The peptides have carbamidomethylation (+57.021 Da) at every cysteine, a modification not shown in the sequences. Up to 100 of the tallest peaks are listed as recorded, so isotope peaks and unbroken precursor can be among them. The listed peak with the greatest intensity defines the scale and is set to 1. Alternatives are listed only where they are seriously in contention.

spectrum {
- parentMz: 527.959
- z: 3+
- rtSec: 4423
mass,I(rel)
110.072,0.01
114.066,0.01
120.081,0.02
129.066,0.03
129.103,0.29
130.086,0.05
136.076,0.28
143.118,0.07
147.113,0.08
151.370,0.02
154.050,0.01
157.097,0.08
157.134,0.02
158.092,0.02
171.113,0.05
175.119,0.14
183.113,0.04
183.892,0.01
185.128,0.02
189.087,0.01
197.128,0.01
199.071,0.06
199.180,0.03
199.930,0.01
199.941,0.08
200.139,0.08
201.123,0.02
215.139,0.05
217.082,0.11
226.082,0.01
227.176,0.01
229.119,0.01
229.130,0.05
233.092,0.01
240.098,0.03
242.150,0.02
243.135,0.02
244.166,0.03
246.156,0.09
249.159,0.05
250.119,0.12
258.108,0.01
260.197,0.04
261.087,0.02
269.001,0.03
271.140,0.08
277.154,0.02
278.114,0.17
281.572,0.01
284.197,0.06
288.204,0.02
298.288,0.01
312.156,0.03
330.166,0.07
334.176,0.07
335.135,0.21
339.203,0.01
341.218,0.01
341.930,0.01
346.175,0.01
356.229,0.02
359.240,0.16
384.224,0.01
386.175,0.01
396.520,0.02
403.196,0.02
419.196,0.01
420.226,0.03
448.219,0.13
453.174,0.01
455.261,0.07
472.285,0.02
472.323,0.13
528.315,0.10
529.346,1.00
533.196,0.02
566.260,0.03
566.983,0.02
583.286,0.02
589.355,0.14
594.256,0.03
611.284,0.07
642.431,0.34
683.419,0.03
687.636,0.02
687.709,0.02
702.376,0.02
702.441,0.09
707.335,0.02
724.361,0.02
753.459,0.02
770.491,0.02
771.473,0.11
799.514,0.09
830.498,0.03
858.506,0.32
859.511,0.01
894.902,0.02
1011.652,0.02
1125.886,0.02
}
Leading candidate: NYGLYISELGLLAR
Chance of being right: 99%
Lower-ranked matches: none found
Modifications: none
Calculated mass: 1580.8562 Da
Bonds covered: 11 of 13
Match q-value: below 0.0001
Ion assignments: immonium Y 136.076, internal-GL-CO 143.118, internal-LA-CO 157.134, y1-NH3 158.092, internal-GL 171.113, y1 175.119, internal-IS-H2O 183.113, internal-LA 185.128, internal-SE-CO 189.087, internal-SE-H2O 199.071, internal-LL-CO 199.180, internal-IS 201.123, internal-EL-CO 215.139, internal-SE 217.082, internal-LL 227.176, y2-NH3 229.130, internal-EL 243.135, y2 246.156, internal-LY-CO 249.159, a2 250.119, b2-NH3 261.087, internal-LY 277.154, b2 278.114, internal-LGL 284.197, internal-ISE-H2O 312.156, internal-ISE 330.166, internal-YGL 334.176, b3 335.135, y3 359.240, a4 420.226, b4 448.219, y4 472.323, a5 583.286, b5-NH3 594.256, b5 611.284, y6 642.431, b6-NH3 707.335, b6 724.361, y7-H2O 753.459, y7 771.473, y8 858.506, y8 isotope 859.511

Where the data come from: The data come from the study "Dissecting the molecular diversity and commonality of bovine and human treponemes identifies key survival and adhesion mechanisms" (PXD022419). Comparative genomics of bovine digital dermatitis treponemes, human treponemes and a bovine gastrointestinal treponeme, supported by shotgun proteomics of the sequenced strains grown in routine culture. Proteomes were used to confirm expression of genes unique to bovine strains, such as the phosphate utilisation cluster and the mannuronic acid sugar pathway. Recorded for this sample: organism: Treponema phagedenis; material: cell pellet. The digesting enzyme was trypsin. Acquisition instrument: Q Exactive.